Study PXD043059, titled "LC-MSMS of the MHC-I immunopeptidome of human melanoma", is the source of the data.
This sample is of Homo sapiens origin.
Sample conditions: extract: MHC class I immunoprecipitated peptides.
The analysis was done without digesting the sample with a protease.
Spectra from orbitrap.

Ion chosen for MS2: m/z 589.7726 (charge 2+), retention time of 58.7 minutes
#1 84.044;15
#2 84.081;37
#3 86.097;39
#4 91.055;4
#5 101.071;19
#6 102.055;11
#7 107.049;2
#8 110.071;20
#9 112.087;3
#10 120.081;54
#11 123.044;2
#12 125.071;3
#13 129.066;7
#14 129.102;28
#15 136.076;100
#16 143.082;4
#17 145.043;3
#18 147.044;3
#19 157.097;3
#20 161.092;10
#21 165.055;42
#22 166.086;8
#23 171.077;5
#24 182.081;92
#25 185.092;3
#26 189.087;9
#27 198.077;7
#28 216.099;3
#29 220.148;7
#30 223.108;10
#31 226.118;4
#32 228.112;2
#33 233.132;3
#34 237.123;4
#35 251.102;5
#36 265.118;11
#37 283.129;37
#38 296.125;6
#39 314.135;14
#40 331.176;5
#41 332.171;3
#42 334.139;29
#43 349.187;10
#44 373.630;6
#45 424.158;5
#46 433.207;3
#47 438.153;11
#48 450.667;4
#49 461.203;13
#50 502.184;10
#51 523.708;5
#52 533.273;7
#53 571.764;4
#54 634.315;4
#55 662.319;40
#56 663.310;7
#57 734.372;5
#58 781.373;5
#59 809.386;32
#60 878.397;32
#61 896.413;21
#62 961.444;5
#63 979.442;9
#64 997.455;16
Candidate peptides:
  KGYPSEFSTY | near certain
Mods: none | Molecular formula: C55H75N11O18 | Calculated mass: 1177.5292 Da | Intensity explained: 64% | Bonds covered: 6 of 9 | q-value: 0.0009 | Protein: Casein kinase I isoform epsilon (CSNK1E, P49674) | Protein positions: 242-251
Annotated peaks: 84.044 -> Imm-E-H2O | 84.081 -> Imm-K-NH3 | 102.055 -> Imm-E | 120.081 -> Imm-F | 136.076 -> Imm-Y | 157.097 -> internal PS-CO | 161.092 -> internal ST-CO | 171.077 -> internal ST-H2O | 182.081 -> y1 | 185.092 -> internal PS | 189.087 -> internal ST | 265.118 -> y2-H2O | 283.129 -> y2 | 296.125 -> internal PSE-H2O | 314.135 -> internal PSE | 331.176 -> b3-H2O | 349.187 -> b3 | 461.203 -> internal PSEF | 533.273 -> b5 | 634.315 -> a6 | 662.319 -> b6 | 809.386 -> b7 | 878.397 -> b8-H2O | 896.413 -> b8 | 979.442 -> b9-H2O | 997.455 -> b9